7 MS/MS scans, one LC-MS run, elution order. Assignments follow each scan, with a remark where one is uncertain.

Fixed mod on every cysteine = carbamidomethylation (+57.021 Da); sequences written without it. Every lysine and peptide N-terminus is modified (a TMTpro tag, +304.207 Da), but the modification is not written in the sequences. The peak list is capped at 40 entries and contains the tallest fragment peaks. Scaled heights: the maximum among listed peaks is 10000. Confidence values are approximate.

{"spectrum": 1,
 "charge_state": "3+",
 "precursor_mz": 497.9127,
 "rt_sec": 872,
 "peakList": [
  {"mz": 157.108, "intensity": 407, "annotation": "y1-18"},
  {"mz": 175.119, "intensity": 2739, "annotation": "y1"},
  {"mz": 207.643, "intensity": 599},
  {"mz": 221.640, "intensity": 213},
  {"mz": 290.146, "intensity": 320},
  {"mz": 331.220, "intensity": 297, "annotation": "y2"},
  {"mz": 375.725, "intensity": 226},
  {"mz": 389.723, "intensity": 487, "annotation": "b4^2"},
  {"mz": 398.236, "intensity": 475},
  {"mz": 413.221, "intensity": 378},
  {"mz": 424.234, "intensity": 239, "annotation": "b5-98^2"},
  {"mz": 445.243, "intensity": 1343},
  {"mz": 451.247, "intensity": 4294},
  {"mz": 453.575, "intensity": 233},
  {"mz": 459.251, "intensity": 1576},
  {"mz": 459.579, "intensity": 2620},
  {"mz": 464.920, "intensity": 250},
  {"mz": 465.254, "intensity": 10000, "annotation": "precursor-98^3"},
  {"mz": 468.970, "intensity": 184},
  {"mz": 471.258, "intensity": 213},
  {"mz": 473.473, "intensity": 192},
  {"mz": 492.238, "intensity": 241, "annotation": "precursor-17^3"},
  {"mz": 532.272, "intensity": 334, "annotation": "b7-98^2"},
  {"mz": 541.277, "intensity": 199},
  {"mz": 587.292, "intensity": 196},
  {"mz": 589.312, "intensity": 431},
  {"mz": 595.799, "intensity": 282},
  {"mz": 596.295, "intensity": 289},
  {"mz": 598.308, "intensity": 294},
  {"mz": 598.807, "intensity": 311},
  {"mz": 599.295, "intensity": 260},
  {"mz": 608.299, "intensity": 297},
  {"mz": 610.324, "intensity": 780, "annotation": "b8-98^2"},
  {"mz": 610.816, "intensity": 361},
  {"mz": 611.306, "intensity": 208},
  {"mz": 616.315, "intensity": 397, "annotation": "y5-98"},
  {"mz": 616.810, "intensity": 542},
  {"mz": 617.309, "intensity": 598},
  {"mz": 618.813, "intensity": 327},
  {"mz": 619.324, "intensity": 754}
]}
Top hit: TRSES(ph)SERR (confidence 65%) / TRSESS(ph)ERR (confidence 15%) / T(ph)RSESSERR (confidence 15%) / TRS(ph)ESSERR (confidence 5%)
The fragments leave the site open.

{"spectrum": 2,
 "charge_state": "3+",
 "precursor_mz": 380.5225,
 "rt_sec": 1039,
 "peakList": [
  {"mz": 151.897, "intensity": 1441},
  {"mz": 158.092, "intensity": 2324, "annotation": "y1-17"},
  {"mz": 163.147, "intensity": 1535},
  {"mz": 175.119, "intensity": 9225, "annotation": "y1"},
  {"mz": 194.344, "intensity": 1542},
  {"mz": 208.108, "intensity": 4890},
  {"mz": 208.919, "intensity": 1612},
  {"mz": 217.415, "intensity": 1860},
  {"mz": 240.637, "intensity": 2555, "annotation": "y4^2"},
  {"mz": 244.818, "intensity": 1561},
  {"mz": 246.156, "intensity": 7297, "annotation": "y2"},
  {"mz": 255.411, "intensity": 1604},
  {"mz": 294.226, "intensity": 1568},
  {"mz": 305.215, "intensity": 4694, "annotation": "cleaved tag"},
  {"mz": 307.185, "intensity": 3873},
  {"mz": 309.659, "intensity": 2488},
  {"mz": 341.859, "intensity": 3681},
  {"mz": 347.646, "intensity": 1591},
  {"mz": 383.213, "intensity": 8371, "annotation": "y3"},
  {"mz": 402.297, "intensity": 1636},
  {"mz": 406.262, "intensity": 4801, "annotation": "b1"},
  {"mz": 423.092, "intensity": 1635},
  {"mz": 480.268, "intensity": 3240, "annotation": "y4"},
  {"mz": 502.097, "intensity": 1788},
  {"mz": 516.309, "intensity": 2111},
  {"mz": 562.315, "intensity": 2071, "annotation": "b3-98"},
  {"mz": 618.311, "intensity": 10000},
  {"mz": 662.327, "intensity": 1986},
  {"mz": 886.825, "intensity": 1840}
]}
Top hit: TSS(ph)PHAR (confidence 80%) / TS(ph)SPHAR (confidence 15%)
The fragments leave the site open.

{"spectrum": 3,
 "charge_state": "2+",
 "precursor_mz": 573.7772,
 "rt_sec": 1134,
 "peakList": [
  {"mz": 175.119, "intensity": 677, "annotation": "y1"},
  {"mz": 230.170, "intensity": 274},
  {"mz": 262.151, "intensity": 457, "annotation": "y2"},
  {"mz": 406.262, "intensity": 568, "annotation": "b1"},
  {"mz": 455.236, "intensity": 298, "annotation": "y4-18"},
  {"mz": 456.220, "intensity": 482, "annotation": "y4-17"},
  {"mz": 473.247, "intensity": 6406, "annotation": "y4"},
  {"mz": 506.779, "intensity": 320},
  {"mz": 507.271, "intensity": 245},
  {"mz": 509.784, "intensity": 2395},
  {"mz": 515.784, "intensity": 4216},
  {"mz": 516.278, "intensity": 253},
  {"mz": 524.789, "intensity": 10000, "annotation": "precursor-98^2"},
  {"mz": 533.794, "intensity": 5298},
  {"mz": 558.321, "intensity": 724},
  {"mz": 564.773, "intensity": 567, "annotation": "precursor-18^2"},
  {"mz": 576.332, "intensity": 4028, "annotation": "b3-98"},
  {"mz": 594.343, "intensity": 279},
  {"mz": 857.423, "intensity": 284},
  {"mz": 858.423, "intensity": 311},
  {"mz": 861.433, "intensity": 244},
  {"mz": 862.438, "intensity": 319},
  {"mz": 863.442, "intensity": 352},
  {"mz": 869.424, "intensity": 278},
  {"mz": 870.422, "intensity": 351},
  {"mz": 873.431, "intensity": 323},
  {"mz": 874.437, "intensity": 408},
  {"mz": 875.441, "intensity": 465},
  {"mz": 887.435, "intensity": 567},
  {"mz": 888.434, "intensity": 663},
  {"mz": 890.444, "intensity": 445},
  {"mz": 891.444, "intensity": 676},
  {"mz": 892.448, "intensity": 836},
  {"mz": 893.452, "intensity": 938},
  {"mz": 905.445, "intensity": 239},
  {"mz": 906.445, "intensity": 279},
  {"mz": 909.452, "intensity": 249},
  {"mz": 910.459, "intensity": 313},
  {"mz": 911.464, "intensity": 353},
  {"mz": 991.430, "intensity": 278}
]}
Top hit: TST(ph)PNSR (confidence 80%) / TS(ph)TPNSR (confidence 15%)
The fragments leave the site open.

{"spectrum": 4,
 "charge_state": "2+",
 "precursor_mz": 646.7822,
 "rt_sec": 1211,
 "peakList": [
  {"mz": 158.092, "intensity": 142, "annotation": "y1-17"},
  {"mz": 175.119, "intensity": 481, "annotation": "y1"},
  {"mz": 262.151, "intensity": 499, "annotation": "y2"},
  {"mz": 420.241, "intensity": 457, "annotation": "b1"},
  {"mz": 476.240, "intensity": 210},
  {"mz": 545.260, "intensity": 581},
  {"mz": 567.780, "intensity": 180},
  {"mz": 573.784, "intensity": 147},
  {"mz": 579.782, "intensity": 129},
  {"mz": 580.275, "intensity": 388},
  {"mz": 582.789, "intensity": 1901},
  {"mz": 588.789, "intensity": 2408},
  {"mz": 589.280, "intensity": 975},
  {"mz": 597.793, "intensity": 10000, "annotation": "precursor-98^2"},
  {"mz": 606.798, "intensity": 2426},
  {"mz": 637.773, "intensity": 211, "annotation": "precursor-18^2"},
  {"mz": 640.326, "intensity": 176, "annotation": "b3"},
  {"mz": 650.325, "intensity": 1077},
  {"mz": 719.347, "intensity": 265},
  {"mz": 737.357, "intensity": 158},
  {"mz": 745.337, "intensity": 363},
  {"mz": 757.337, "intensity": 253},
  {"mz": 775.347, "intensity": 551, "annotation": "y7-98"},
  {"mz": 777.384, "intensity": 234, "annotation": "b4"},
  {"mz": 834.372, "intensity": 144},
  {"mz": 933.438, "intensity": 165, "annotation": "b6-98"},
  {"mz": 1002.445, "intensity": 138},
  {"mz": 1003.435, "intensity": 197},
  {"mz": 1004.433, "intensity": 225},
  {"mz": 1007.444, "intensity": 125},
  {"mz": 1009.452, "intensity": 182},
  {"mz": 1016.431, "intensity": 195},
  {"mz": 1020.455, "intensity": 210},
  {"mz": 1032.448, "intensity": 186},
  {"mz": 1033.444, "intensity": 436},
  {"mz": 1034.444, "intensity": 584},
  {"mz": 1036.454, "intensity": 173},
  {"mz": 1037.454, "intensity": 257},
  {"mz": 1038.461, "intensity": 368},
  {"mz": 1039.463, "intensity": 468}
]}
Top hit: DYGHSS(ph)SR (confidence 60%) / DYGHS(ph)SSR (confidence 40%)
The fragments leave the site open.

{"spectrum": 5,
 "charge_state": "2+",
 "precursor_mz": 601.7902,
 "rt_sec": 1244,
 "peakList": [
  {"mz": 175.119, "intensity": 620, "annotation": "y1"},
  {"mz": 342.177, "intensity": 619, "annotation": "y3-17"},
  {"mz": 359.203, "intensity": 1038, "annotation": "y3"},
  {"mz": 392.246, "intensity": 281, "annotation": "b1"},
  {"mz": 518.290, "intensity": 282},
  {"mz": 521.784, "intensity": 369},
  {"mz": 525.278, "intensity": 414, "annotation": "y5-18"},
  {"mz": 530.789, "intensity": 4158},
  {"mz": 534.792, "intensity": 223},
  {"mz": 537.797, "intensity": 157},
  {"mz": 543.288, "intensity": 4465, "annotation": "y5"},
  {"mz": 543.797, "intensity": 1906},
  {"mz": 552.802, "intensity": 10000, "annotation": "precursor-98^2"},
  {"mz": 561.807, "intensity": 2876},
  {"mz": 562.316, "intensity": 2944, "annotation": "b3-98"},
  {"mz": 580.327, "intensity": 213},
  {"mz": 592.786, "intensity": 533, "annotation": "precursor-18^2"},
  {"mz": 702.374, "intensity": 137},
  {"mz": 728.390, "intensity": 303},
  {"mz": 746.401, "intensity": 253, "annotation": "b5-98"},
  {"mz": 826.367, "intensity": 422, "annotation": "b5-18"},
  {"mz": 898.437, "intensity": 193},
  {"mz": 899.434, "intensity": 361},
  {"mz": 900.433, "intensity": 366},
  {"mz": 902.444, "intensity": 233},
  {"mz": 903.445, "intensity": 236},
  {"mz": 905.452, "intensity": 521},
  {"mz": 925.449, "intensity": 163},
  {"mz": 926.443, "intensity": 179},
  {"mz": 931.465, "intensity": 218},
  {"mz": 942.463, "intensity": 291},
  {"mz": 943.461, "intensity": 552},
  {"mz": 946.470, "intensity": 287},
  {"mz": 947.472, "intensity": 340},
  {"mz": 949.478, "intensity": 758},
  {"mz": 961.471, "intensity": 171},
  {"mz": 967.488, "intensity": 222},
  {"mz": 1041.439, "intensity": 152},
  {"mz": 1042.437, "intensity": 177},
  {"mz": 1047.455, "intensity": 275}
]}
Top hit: STS(ph)PSPSR (confidence 90%) / ST(ph)SPSPSR (confidence 5%)
The fragments leave the site open.
Order not fixed by the main ion series: T2-S3, P4-S5, P6-S7

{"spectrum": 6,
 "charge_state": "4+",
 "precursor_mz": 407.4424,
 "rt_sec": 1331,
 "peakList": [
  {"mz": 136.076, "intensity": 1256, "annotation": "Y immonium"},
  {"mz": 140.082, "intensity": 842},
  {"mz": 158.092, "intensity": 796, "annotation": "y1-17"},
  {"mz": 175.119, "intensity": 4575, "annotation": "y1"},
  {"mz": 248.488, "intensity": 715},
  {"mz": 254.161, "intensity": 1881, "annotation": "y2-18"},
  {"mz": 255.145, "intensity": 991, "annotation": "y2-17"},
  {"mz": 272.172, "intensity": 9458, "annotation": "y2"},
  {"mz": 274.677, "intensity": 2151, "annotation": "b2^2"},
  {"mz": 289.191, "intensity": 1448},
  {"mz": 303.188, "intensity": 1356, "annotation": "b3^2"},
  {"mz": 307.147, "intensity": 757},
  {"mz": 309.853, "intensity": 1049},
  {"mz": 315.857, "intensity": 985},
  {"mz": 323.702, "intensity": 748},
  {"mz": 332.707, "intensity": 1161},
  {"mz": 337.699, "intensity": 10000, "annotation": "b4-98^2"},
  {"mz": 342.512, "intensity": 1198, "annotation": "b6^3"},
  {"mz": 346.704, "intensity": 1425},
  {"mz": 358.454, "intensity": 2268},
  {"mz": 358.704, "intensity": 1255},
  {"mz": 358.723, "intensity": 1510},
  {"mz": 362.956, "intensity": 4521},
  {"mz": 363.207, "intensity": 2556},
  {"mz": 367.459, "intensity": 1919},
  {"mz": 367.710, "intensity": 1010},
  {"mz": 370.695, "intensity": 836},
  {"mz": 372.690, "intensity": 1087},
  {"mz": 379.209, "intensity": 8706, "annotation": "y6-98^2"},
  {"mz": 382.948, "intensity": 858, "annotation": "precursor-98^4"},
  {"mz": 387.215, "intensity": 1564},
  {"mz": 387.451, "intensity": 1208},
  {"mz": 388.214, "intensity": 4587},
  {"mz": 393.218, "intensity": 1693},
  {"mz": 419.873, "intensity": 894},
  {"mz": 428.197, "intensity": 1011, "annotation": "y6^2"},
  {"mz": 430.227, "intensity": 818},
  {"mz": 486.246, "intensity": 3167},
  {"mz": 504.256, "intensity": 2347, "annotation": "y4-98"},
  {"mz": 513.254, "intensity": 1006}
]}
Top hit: SRGS(ph)PRYS(ph)PR (confidence 99%)
Order not fixed by the main ion series: S1-R2, P5-R6, Y7-S8

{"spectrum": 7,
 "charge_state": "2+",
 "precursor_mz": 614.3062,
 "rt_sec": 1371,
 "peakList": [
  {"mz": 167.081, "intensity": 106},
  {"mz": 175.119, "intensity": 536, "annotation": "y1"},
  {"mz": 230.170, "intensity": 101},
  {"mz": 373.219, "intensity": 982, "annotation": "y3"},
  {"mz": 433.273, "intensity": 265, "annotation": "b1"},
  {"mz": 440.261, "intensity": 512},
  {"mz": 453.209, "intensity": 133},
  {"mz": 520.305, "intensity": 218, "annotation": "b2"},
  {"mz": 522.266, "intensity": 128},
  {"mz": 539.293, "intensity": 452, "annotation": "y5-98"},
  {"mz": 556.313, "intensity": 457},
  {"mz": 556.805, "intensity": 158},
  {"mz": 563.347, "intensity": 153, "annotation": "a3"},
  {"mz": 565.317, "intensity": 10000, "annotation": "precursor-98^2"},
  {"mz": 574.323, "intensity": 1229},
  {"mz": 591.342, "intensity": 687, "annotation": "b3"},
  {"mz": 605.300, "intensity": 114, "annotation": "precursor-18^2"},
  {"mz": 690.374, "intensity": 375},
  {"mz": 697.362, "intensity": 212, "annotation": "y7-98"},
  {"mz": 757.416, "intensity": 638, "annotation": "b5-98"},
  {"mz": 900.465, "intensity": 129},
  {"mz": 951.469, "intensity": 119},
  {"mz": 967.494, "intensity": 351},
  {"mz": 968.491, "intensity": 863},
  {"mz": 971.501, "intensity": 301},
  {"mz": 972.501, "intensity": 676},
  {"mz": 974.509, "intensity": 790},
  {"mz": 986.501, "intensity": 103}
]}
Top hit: QSAPS(ph)PTR (confidence 99%)
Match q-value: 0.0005; Order not fixed by the main ion series: P4-S5, P6-T7

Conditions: The sample was prepared from Homo sapiens. SDS lysis, reduction/alkylation, methanol/chloroform precipitation, Lys-C/trypsin digestion, Fe-NTA phosphopeptide enrichment, TMTpro 18plex labelling, high-pH reversed-phase fractionation into 24 fractions, LC-MS/MS on Orbitrap Ascend. Recorded for this sample: run type: fraction series; extract: Fe-NTA phosphopeptide enrichment; fraction: 19. Digestion was done with trypsin. Data were collected with HCD fragmentation on Orbitrap Ascend.